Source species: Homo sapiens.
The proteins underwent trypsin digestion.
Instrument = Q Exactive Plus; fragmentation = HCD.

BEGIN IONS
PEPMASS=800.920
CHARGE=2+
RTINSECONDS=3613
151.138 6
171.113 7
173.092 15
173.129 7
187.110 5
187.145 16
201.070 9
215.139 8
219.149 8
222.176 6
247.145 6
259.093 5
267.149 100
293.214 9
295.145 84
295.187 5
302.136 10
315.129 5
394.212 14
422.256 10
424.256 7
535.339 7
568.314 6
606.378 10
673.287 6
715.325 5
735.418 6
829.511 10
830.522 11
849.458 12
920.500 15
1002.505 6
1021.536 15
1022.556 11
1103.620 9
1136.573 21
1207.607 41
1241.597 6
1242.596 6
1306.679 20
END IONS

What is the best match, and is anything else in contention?
FFVADTANEALEAAK(+4)
Assignment confidence: very likely

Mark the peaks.
ion	m/z
y1 +K(+4)	151.138
y2 +A	222.176
y3 +A	293.214
y4 +E	422.256
y5 +L	535.339
y6 +A	606.378
y7 +E	735.418
y8 +N	849.458
y9 +A	920.500
y10 +T	1021.536
y11 +D	1136.573
y12 +A	1207.607
y13 +V	1306.679
b2 +FF	295.145
b3 +V	394.212
a2	267.149
int VA	171.113
int TA	173.092
int FV-CO	219.149
int FV	247.145
int ANE	315.129

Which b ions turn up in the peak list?
b2 and b3.

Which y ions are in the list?
y1, y2, y3, y4, y5, y6, y7, y8, y9, y10, y11, y12 and y13.

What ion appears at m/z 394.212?
The m/z 394.212 peak is b3, meaning the first 3 residues (FFV), charge 1+.